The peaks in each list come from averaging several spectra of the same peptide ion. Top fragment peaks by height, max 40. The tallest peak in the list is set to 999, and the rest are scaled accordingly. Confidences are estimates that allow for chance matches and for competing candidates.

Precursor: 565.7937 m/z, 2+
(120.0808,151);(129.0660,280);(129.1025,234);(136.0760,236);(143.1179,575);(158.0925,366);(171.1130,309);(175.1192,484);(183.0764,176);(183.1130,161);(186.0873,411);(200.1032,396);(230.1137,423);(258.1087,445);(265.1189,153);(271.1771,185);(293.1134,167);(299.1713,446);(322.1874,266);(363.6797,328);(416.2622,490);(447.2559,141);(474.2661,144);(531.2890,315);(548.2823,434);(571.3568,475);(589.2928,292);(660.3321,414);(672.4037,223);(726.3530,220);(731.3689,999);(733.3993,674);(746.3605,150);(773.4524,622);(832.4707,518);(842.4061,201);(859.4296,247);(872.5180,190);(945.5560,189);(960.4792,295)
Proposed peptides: {"GITQAEDGALR": "99%"}
PTMs: none | Theoretical neutral mass: 1129.5728 Da | Explained intensity: 36% | Backbone bonds with an ion: 7 of 10
Ions assigned:
a2: 143.12
y1-NH3: 158.09
b2: 171.11
y1: 175.12
y2-NH3: 271.18
y4: 416.26
y5: 531.29
y6: 660.33
y7: 731.37
y8-NH3: 842.41
y8: 859.43
y9: 960.48

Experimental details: The sample was prepared from Escherichia coli. Precursors were fragmented using HCD.